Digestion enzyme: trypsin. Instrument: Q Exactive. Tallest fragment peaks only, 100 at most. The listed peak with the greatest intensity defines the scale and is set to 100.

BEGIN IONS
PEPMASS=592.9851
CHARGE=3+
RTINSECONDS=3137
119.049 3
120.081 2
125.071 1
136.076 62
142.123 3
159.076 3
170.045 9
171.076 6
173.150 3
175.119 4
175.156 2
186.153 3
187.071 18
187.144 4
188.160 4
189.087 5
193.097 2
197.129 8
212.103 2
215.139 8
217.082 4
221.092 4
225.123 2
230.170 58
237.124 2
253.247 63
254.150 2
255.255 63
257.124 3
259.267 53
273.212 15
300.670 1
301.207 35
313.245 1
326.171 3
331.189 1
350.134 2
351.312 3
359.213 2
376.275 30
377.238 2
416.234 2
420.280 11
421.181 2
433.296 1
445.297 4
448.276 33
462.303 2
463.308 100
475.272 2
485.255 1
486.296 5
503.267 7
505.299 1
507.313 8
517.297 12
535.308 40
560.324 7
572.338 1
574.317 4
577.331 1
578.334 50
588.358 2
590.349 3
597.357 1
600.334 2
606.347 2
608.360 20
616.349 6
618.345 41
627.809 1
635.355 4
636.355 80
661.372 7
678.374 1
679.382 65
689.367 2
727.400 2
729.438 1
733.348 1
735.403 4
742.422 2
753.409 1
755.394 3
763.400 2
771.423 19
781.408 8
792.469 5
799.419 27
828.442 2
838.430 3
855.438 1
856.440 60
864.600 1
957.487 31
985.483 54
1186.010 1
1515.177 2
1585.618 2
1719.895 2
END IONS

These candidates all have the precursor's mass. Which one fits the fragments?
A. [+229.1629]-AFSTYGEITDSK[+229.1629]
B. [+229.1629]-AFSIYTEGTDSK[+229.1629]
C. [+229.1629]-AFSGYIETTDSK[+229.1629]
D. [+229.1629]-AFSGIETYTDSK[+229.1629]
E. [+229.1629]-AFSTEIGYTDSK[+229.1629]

(A)
Match counts for b and y ions: 12 for A, 7 for B, 8 for C, 7 for D and 8 for E.

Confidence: 0.99
Peak identities: y1 = 376.275, y2 = 463.308, y3 = 578.334, y4 = 679.382, y5 = 792.469, b1 = 301.207, b2 = 448.276, b3 = 535.308, b4 = 636.355, b5 = 799.419, b6 = 856.440, b7 = 985.483, y2-H2O = 445.297, y3-H2O = 560.324, y4-H2O = 661.372, y4-H2O 2+ = 331.189, b3-H2O = 517.297, b4-H2O = 618.345, b5-H2O = 781.408, b6-H2O = 838.430, a1 = 273.212, a2 = 420.280, a3 = 507.313, a4 = 608.360, a5 = 771.423, a6 = 828.442, a7 = 957.487, internal GE-CO = 159.076, internal ST-H2O = 171.076, internal GE = 187.071, internal IT-CO = 187.144, internal ST = 189.087, internal YG-CO = 193.097, internal IT-H2O = 197.129, internal IT = 215.139, internal TD = 217.082, internal YG = 221.092, internal YGE = 350.134, imm(F) = 120.081, imm(Y) = 136.076, tag ion = 230.170